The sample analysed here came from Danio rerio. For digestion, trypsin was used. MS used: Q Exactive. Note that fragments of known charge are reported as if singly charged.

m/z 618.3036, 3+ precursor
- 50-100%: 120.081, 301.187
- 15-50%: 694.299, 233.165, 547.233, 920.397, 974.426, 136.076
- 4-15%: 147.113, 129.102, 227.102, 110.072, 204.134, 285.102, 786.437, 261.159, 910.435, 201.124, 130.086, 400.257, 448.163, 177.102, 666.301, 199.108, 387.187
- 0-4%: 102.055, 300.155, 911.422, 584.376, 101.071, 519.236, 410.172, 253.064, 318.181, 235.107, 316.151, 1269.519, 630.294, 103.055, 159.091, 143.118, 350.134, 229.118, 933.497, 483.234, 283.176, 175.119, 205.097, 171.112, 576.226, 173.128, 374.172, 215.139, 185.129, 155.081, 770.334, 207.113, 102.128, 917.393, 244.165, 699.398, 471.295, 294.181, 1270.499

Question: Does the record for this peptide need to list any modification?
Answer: Yep: oxidation on M2.

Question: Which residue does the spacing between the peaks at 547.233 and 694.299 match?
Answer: Observed 147.066, residue mass 147.068, matched to phenylalanine (F).

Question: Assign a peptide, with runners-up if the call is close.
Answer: {"HM[+15.9949]YVFPEFSDLAVPGK": "high, 99%"}

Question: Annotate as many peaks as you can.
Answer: 102.055 -> E immonium | 110.072 -> H immonium | 120.081 -> F immonium | 129.102 -> y1-H2O+ | 130.086 -> y1-NH3+ | 136.076 -> Y immonium | 143.118 -> internal-AV-CO | 147.113 -> y1+ | 155.081 -> internal-PG | 171.112 -> internal-AV | 185.129 -> internal-LA | 199.108 -> internal-PE-CO | 201.124 -> internal-DL-CO | 204.134 -> y2+ | 207.113 -> internal-FS-CO | 227.102 -> internal-PE | 229.118 -> internal-DL | 235.107 -> internal-FS | 283.176 -> y3-H2O+ | 285.102 -> b2+ | 300.155 -> internal-DLA | 301.187 -> y3+ | 316.151 -> internal-SDL | 350.134 -> internal-FSD | 374.172 -> internal-FPE | 387.187 -> internal-SDLA | 400.257 -> y4+ | 410.172 -> internal-M[+15.9949]YV | 448.163 -> b3+ | 471.295 -> y5+ | 483.234 -> b4-CH4SO+ | 519.236 -> a4+ | 547.233 -> b4+ | 576.226 -> internal-PEFSD | 584.376 -> y6+ | 694.299 -> b5+ | 699.398 -> y7+ | 786.437 -> y8+ | 920.397 -> b7+ | 933.497 -> y9+ | 1269.519 -> b10+

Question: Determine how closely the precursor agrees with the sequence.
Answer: Calculated m/z 618.3028 implies an error of +1.3 ppm.